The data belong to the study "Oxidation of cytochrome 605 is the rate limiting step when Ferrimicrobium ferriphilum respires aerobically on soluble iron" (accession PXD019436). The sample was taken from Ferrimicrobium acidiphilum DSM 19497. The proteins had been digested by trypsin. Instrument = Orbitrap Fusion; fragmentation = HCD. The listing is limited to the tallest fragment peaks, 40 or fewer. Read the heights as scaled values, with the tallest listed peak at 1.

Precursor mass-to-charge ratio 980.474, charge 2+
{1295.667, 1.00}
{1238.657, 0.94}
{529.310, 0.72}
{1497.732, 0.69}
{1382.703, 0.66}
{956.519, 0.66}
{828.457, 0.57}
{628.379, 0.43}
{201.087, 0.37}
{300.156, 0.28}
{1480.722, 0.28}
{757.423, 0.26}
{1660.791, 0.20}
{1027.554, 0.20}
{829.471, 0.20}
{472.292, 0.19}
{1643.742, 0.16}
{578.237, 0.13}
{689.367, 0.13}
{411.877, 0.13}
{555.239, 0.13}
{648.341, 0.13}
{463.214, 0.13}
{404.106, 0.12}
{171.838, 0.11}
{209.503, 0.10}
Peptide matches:
1) AEVYDSGPNAQAEVGPVTR (prob. 99%)
Bond coverage: 13 of 18
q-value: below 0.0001
Protein's organism: Ferrimicrobium acidiphilum
Precursor neutral mass: 1958.933 Da
Peak identities: b2 201.09, b3 300.16, b4 463.21, y4 472.29, y5 529.31, y6 628.38, y13^2 648.34, y7 757.42, y8 828.46, y9 956.52, y10 1027.55, y12 1238.66, y13 1295.67, y14 1382.70, y15-NH3 1480.72, y15 1497.73, y16 1660.79